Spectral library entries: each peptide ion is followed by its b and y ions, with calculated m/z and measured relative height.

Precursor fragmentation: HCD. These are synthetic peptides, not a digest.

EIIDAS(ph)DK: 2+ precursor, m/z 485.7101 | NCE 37
Mz=147.1128; h=999; ann=y1
Mz=243.1339; h=300; ann=b2
Mz=262.1397; h=589; ann=y2
Mz=615.2021; h=250; ann=y5
Mz=728.2863; h=90; ann=y6

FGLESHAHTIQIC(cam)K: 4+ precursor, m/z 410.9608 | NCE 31
Mz=147.1128; h=270; ann=y1
Mz=205.0972; h=160; ann=b2
Mz=307.1435; h=999; ann=y2
Mz=318.1812; h=30; ann=b3
Mz=420.2275; h=390; ann=y3
Mz=440.2090; h=140; ann=b8^2
Mz=485.7606; h=30; ann=y8^2
Mz=490.7329; h=70; ann=b9^2
Mz=548.2861; h=170; ann=y4
Mz=554.2900; h=80; ann=y9^2
Mz=597.8060; h=180; ann=y10^2
Mz=661.3702; h=90; ann=y5
Mz=662.3273; h=190; ann=y11^2
Mz=742.3519; h=40; ann=b7
Mz=762.4178; h=130; ann=y6
Mz=899.4767; h=130; ann=y7
Mz=970.5139; h=80; ann=y8

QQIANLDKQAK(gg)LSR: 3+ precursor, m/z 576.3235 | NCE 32
Mz=175.1190; h=70; ann=y1
Mz=257.1244; h=110; ann=b2
Mz=262.1510; h=120; ann=y2
Mz=344.7086; h=20; ann=y5^2
Mz=370.2085; h=30; ann=b3
Mz=375.2350; h=200; ann=y3
Mz=408.7379; h=20; ann=y6^2
Mz=456.2509; h=30; ann=b8^2
Mz=472.7854; h=250; ann=y7^2
Mz=530.2989; h=220; ann=y8^2
Mz=586.8409; h=250; ann=y9^2
Mz=617.3729; h=260; ann=y4
Mz=643.8624; h=519; ann=y10^2
Mz=668.3726; h=20; ann=b6
Mz=679.3810; h=999; ann=y11^2
Mz=688.4100; h=559; ann=y5
Mz=735.9230; h=639; ann=y12^2
Mz=799.9523; h=50; ann=y13^2
Mz=816.4686; h=490; ann=y6
Mz=911.4945; h=20; ann=b8
Mz=944.5636; h=130; ann=y7
Mz=1059.5906; h=130; ann=y8
Mz=1172.6746; h=30; ann=y9
Mz=1286.7175; h=10; ann=y10

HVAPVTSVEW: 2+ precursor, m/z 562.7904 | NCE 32
Mz=205.0972; h=999; ann=y1
Mz=237.1346; h=287; ann=b2
Mz=308.1717; h=475; ann=b3
Mz=334.1397; h=125; ann=y2
Mz=405.2245; h=112; ann=b4
Mz=504.2929; h=337; ann=b5
Mz=605.3406; h=150; ann=b6
Mz=692.3726; h=612; ann=b7
Mz=791.4410; h=375; ann=b8
Mz=920.4836; h=724; ann=b9

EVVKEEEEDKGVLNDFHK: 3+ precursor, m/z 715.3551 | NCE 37
Mz=147.1128; h=300; ann=y1
Mz=229.1183; h=999; ann=b2
Mz=284.1717; h=759; ann=y2
Mz=328.1867; h=100; ann=b3
Mz=431.2401; h=480; ann=y3
Mz=456.2816; h=30; ann=b4
Mz=465.2456; h=20; ann=y8^2
Mz=529.2931; h=60; ann=y9^2
Mz=546.2671; h=180; ann=y4
Mz=585.3243; h=110; ann=b5
Mz=586.8066; h=30; ann=y10^2
Mz=636.8013; h=50; ann=b11^2
Mz=651.3279; h=40; ann=y11^2
Mz=660.3100; h=390; ann=y5
Mz=714.3668; h=100; ann=b6
Mz=715.8492; h=60; ann=y12^2
Mz=773.3940; h=549; ann=y6
Mz=780.3704; h=70; ann=y13^2
Mz=843.4094; h=60; ann=b7
Mz=844.8917; h=220; ann=y14^2
Mz=857.4125; h=50; ann=b15^2
Mz=872.4625; h=220; ann=y7
Mz=908.9392; h=130; ann=y15^2
Mz=929.4839; h=659; ann=y8
Mz=958.4734; h=90; ann=y16^2
Mz=972.4520; h=50; ann=b8
Mz=1057.5789; h=120; ann=y9
Mz=1087.4790; h=130; ann=b9
Mz=1172.6058; h=70; ann=y10
Mz=1301.6484; h=30; ann=y11

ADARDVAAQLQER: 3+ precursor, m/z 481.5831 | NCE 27
Mz=175.1190; h=90; ann=y1
Mz=187.0713; h=60; ann=b2
Mz=207.6084; h=20; ann=b4^2
Mz=216.6137; h=20; ann=y3^2
Mz=258.1085; h=20; ann=b3
Mz=265.1219; h=20; ann=b5^2
Mz=273.1557; h=80; ann=y4^2
Mz=304.1616; h=140; ann=y2
Mz=314.6561; h=70; ann=b6^2
Mz=337.1850; h=50; ann=y5^2
Mz=350.1747; h=150; ann=b7^2
Mz=372.7036; h=60; ann=y6^2
Mz=385.6932; h=110; ann=b8^2
Mz=414.2096; h=70; ann=b4
Mz=432.2201; h=609; ann=y3
Mz=449.7225; h=80; ann=b9^2
Mz=506.2645; h=30; ann=b10^2
Mz=529.2365; h=100; ann=b5
Mz=545.3042; h=999; ann=y4
Mz=628.3049; h=420; ann=b6
Mz=628.8389; h=120; ann=y11^2
Mz=673.3628; h=529; ann=y5
Mz=686.3524; h=100; ann=y12^2
Mz=699.3420; h=849; ann=b7
Mz=744.3999; h=280; ann=y6
Mz=770.3792; h=420; ann=b8
Mz=815.4370; h=40; ann=y7
Mz=898.4377; h=300; ann=b9

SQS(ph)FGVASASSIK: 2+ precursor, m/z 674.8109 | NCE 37
Mz=147.1128; h=500; ann=y1
Mz=216.0979; h=599; ann=b2
Mz=260.1969; h=220; ann=y2
Mz=347.2289; h=250; ann=y3
Mz=383.0963; h=100; ann=b3
Mz=434.2609; h=380; ann=y4
Mz=505.2980; h=210; ann=y5
Mz=592.3301; h=490; ann=y6
Mz=663.3672; h=999; ann=y7
Mz=762.4356; h=330; ann=y8
Mz=819.4570; h=879; ann=y9
Mz=966.5255; h=320; ann=y10